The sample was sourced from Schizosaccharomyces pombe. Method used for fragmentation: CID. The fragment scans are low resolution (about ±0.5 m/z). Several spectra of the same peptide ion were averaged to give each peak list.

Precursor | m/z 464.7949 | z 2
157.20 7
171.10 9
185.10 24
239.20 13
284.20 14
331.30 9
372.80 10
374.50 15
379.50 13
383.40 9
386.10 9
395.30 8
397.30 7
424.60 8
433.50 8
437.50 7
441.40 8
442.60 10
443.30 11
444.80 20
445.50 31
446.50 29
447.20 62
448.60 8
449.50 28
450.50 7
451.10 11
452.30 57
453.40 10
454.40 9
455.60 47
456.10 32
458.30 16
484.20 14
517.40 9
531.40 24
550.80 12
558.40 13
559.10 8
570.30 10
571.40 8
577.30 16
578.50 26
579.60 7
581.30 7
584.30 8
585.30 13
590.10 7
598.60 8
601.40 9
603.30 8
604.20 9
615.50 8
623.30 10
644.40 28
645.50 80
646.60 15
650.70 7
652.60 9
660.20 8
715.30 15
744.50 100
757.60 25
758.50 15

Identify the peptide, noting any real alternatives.
LAVSLAGGLK
ID confidence: confident

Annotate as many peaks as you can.
744.50 -> y8, 645.50 -> y7, 455.60 -> p-H2O++, 445.50 -> y5, 185.10 -> b2, 646.60 -> y7 isotope, 284.20 -> b3, 484.20 -> b5, 558.40 -> y6, 372.80 -> y8++, 157.20 -> a2

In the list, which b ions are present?
b2, b3 and b5.

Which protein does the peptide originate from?
Caffeine-induced protein 16 (cid16, O13798), residues 51 to 60.

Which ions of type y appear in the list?
y5, y6, y7 and y8.